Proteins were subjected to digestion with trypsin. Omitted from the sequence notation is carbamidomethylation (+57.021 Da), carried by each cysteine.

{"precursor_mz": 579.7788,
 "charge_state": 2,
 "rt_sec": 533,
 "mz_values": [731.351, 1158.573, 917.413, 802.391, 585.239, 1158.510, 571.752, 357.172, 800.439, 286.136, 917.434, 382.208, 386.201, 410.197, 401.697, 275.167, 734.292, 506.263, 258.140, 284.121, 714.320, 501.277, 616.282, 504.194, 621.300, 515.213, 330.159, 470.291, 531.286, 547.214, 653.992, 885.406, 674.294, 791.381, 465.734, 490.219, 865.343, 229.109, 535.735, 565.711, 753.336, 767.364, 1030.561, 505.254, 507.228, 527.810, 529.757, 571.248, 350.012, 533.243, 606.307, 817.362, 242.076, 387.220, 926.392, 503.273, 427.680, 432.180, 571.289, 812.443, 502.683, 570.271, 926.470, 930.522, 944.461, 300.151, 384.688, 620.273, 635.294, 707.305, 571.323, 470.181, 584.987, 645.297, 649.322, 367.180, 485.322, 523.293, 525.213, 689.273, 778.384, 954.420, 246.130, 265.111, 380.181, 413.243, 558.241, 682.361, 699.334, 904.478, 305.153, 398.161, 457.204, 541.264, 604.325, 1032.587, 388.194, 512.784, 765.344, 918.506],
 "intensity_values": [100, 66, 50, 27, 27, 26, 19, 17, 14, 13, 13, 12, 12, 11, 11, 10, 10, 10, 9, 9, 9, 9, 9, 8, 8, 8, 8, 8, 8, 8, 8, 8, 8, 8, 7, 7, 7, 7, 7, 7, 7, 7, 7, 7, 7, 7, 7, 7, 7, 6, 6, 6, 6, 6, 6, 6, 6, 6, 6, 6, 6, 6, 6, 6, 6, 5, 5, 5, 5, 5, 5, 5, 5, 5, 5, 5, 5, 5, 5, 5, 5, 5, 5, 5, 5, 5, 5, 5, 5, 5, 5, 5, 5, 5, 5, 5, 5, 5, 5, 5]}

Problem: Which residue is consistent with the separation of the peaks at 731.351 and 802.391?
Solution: The step is 71.040; alanine (A) has residue mass 71.037 and matches it.

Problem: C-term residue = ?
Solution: Lysine, symbol K.

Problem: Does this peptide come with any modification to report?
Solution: None to report.

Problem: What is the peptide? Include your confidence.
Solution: AGIDAPETEQK
Posterior probability: 0.98

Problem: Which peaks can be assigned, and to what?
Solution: y2-NH3+ at 258.140 | y2+ at 275.167 | internal-DAP at 284.121 | internal-GID at 286.136 | internal-IDA at 300.151 | b4+ at 357.172 | y3-H2O+ at 386.201 | y7++ at 401.697 | b5-H2O+ at 410.197 | y4+ at 505.254 | y5-H2O+ at 616.282 | y6-NH3+ at 714.320 | y6+ at 731.351 | y7+ at 802.391 | y8+ at 917.413

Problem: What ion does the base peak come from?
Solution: The ion y6+ accounts for m/z 731.351: the last 6 residues (PETEQK), charge 1+.

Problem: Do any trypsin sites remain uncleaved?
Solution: Zero.

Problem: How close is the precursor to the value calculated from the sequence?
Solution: The calculated m/z comes out at 579.7855, for an error of -11.5 ppm.